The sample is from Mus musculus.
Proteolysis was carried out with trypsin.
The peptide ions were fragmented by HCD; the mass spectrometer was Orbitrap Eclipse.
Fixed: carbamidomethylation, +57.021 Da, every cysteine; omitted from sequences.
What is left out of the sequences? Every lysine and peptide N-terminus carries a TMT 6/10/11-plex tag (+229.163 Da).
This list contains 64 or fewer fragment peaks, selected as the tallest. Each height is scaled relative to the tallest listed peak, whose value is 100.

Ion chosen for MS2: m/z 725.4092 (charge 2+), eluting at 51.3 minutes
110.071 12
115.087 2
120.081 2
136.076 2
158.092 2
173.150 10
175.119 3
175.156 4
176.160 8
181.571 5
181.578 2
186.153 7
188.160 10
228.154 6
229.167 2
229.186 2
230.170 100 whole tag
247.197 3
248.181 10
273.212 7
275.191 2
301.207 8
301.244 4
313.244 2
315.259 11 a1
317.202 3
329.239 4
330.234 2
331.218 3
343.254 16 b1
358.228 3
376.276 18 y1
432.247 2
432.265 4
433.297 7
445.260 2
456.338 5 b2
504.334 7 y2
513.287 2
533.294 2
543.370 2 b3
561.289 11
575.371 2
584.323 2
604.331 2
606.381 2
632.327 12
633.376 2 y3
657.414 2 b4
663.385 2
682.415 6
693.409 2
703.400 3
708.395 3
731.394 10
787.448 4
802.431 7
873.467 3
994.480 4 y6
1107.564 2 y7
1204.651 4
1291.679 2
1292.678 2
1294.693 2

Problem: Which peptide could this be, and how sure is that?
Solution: LISNCEQK [99%]

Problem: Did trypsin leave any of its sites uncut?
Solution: No site was missed.

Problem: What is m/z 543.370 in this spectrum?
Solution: The peak at m/z 543.370 is b3: the first 3 residues (LIS), charge 1+.

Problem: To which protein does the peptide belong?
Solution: tRNA (guanine(10)-N(2))-methyltransferase TRMT11 (Trmt11, Q9CWH5), residues 391 to 398.